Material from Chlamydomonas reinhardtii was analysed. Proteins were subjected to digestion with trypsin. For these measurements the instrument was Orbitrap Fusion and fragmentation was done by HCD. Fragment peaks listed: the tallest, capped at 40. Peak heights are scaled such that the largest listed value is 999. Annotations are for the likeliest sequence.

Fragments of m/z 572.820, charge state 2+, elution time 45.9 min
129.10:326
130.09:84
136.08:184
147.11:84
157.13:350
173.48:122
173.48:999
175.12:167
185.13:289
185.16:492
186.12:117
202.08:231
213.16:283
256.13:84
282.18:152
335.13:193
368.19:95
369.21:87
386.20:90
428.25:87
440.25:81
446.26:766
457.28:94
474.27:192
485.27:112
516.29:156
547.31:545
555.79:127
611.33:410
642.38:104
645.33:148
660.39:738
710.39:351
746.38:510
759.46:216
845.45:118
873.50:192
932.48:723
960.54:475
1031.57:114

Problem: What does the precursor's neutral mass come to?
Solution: The m/z less the proton mass (1.00728), all multiplied by 2, is 1143.625 Da.

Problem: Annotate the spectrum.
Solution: 175.12 = y1; 185.16 = a2; 213.16 = b2; 282.18 = b3-H2O; 516.29 = y5; 645.33 = y6; 746.38 = y7; 845.45 = y8; 932.48 = y9

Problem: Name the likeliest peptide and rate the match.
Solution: VLSVTEAQAAR (99%)
Likely also present: LASNVITPTTK/2 at m/z 572.83, with 147.11 = y1; 185.13 = b2; 386.20 = b4; 446.26 = y4; 485.27 = b5; 547.31 = y5; 660.39 = y6; 759.46 = y7; 873.50 = y8; 960.54 = y9; 1031.57 = y10